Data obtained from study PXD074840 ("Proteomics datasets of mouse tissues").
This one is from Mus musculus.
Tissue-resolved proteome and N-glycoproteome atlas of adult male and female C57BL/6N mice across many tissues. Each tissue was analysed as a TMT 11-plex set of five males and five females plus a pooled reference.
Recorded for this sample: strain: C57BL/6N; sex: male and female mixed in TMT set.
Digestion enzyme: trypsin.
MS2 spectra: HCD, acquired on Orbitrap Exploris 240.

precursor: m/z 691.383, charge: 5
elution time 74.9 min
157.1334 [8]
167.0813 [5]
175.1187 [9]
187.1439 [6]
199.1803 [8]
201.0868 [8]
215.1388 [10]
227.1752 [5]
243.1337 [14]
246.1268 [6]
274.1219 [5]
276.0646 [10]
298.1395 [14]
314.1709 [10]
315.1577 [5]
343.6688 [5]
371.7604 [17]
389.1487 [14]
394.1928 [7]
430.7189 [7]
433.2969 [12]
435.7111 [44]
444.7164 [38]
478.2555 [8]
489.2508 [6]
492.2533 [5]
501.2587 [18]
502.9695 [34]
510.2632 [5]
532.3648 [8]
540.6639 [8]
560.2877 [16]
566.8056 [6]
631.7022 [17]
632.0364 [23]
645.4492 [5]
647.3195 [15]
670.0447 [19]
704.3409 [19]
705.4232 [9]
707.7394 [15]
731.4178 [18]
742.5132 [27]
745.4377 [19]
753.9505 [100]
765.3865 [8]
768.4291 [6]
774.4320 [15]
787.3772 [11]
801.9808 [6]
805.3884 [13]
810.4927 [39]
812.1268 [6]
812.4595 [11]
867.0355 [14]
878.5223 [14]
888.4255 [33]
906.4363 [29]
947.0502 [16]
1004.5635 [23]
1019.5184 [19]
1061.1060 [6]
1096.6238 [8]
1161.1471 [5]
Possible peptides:
* [+229.1629]-DGSASGTTLLEALDC[+57.0215]ILPPTRPTDK[+229.1629]PLR (99%)
Calculated mass: 3451.8750 Da
Explained intensity: 76%
Bond coverage: 18 of 27
Source protein: Elongation factor 1-alpha 1 (Eef1a1, P10126)
Taxon: Mus musculus
Neutral mass: 3451.879 Da
Order not shown by the fragments: D1-S3, P19-D24, K25-L27
Fragment assignments:
157.1334 [8] none
167.0813 [5] none
175.1187 [9] y1+
187.1439 [6] int. TL-CO
199.1803 [8] int. LL-CO
201.0868 [8] int. EA
215.1388 [10] int. TL
227.1752 [5] int. LL
243.1337 [14] int. LE
246.1268 [6] int. C[+57.0215]I-CO
274.1219 [5] int. C[+57.0215]I
276.0646 [10] int. DC[+57.0215]
298.1395 [14] none
314.1709 [10] int. LEA
315.1577 [5] none
343.6688 [5] none
371.7604 [17] y4++
389.1487 [14] int. LDC[+57.0215]
394.1928 [7] none
430.7189 [7] none
433.2969 [12] none
435.7111 [44] none
444.7164 [38] none
478.2555 [8] none
489.2508 [6] b3+
492.2533 [5] none
501.2587 [18] none
502.9695 [34] y11+++
510.2632 [5] none
532.3648 [8] none
540.6639 [8] y12+++
560.2877 [16] b4+
566.8056 [6] none
631.7022 [17] y14+++
632.0364 [23] y14+++ isotope
645.4492 [5] none
647.3195 [15] b5+
670.0447 [19] y15+++
704.3409 [19] b6+
705.4232 [9] y10++
707.7394 [15] y16+++
731.4178 [18] y17+++
742.5132 [27] y4+
745.4377 [19] y11-NH3++
753.9505 [100] y11++
765.3865 [8] none
768.4291 [6] none
774.4320 [15] y18+++
787.3772 [11] b7-H2O+
801.9808 [6] y12-NH3++
805.3884 [13] b7+
810.4927 [39] y12++
812.1268 [6] y19+++
812.4595 [11] y19+++ isotope
867.0355 [14] y13++
878.5223 [14] none
888.4255 [33] b8-H2O+
906.4363 [29] b8+
947.0502 [16] y14++
1004.5635 [23] y15++
1019.5184 [19] b9+
1061.1060 [6] y16++
1096.6238 [8] y17++
1161.1471 [5] y18++